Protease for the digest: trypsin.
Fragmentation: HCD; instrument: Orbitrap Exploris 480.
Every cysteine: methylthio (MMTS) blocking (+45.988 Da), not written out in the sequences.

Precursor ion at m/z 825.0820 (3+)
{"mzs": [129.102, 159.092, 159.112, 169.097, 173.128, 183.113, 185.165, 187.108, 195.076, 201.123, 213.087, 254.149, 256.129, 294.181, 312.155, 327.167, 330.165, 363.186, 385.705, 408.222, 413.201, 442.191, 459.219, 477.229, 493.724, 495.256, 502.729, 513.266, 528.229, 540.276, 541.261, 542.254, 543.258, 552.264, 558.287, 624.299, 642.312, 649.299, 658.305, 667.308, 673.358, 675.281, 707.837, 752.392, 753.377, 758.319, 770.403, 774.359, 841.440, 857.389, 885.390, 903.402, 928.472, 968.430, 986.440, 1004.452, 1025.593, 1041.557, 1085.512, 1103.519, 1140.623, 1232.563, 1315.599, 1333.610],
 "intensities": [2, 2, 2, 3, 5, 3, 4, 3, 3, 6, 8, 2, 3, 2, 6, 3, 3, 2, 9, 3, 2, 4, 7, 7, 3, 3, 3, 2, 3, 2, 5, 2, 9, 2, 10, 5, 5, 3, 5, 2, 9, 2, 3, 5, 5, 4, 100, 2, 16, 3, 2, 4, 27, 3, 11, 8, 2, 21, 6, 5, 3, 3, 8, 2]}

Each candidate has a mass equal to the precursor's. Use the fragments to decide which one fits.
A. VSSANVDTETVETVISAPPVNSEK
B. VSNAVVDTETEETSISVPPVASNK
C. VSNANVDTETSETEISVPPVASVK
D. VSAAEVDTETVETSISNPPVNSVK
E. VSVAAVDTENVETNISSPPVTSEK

Which one? A, VSSANVDTETVETVISAPPVNSEK.

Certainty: confident, 99%
Explained peaks:
- y(1)-H2O, 129.102
- a(2), 159.112
- b(2)-H2O, 169.097
- int. TV-CO, 173.128
- int. TV-H2O, 183.113
- b(2), 187.108
- int. TV, 201.123
- b(3)-H2O, 256.129
- int. PPV, 294.181
- int. ETV-H2O, 312.155
- b(4)-H2O, 327.167
- int. ETV, 330.165
- y(3), 363.186
- y(7)++, 385.705
- int. PPVN, 408.222
- b(5)-NH3, 442.191
- b(5), 459.219
- y(4), 477.229
- int. PPVNS, 495.256
- b(6)-H2O, 540.276
- b(6)-NH3, 541.261
- b(6), 558.287
- int. PPVNSE, 624.299
- y(7)-H2O, 752.392
- y(7)-NH3, 753.377
- y(7), 770.403
- b(8), 774.359
- y(8), 841.440
- b(9)-H2O, 885.390
- b(9), 903.402
- y(9), 928.472
- b(10)-H2O, 986.440
- b(10), 1004.452
- y(10), 1041.557
- b(11)-H2O, 1085.512
- b(11), 1103.519
- y(11), 1140.623
- b(12), 1232.563
- b(13)-H2O, 1315.599
- b(13), 1333.610